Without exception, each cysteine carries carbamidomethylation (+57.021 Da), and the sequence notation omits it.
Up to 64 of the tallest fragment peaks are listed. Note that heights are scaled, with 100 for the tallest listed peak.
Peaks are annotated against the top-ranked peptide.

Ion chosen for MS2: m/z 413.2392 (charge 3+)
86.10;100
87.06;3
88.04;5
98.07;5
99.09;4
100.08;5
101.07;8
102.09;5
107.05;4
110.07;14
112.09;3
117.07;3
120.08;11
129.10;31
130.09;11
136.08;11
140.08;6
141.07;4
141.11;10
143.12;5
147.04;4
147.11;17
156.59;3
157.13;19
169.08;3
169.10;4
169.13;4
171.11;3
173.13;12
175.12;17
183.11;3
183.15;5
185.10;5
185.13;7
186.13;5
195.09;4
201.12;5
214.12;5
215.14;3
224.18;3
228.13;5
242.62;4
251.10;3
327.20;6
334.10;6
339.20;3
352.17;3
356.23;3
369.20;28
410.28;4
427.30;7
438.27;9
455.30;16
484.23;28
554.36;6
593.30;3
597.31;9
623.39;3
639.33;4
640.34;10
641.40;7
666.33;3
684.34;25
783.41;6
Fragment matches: y1 (175.12); y2^2 (156.59); y3 (369.20); y3^2 (185.10); y4 (484.23); y4^2 (242.62); y5 (597.31); y6 (684.34); y7 (783.41); b3 (356.23); b4 (455.30); b5 (554.36); b6 (641.40); y3-NH3 (352.17); y6-H2O (666.33); b2-H2O (224.18); b3-NH3 (339.20); b4-NH3 (438.27); b6-H2O (623.39); a4 (427.30); internal SL-CO (173.13); internal SL-H2O (183.11); internal NV-CO (186.13); internal GH (195.09); internal SL (201.12); internal NV (214.12); internal LN (228.13); internal LNV (327.20); immonium L/I (86.10); immonium N (87.06); immonium D (88.04); immonium H (110.07); immonium R-NH3 (112.09)
Best candidate: KLNVVSLDGHR (0.99)
Modifications: none; Chemical formula: C53H92N18O16; Mass error: +1.5 ppm; Intensity explained: 62%; Bond coverage: 8 of 10; Protein match: Beta sliding clamp (dnaN, B0MGR3); Location: 165-175; Species: Anaerostipes caccae

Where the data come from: Species in the dataset: Anaerostipes caccae and Pseudoramibacter alactolyticus. Recorded for this sample: material: cells; time: mid-exponential phase. Peptides were produced with trypsin as the protease. Peptides were fragmented with HCD and the spectra were recorded on Q Exactive.